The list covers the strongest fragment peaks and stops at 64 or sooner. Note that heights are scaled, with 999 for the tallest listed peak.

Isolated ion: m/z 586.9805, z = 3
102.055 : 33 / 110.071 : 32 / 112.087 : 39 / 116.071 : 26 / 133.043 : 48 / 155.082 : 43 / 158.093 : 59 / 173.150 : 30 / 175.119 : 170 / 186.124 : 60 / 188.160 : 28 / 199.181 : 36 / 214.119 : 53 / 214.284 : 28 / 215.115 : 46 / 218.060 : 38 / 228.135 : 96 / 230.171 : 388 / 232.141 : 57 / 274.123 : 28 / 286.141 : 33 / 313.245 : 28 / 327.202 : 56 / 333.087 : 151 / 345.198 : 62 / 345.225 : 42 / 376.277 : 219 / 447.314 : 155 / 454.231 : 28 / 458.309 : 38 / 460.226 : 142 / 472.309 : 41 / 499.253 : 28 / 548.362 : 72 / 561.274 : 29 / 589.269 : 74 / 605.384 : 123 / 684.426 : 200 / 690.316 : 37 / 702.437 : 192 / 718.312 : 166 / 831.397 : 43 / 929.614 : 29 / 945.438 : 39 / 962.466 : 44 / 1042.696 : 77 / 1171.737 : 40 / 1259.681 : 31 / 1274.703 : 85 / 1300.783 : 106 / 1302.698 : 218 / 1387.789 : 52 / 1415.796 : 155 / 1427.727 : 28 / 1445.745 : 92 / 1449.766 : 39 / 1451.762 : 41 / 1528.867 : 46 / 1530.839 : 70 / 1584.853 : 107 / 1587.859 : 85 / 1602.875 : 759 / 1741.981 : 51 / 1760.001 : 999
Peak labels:
m/z 376.277: y1 +K(+229.16)
m/z 447.314: y2 +A
m/z 548.362: y3 +T
m/z 605.384: y4 +G
m/z 702.437: y5 +P
m/z 286.141: b3 +GDI
m/z 499.253: b5 +NV
m/z 684.426: y5-H2O
m/z 133.043: immonium C(cam)
m/z 230.171: cleaved tag
Best hit: GDINVLLC(+57.02)GDPGTAK(+229.16) (99%)
Modifications: carbamidomethylation on C8 and a TMT 6/10/11-plex tag on K15 | Theoretical neutral mass: 1757.9185 Da | Error: +0.7 ppm | Cleavages seen: 7 of 14 | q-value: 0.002 | Source protein: DNA replication licensing factor MCM2 (MCM2, P49736) | Location: 515-529 | Organism: Homo sapiens | Neutral mass: 1757.920 Da

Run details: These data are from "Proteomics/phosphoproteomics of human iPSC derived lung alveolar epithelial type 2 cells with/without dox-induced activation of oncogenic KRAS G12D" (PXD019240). Sample organism: Homo sapiens. Experimental condition: strain: iPSC line with NKX2-1 GFP and SFTPC tdTomato reporters; material: iPSC-derived alveolar epithelial type 2 cells; genotype: doxycycline-inducible KRAS G12D in AAVS1; extract: whole proteome; tmt mix: doxycycline vs vehicle. Proteins were subjected to digestion with trypsin. Instrument used: Q Exactive HF-X. The software merged each recognised isotope cluster into one peak at charge 1.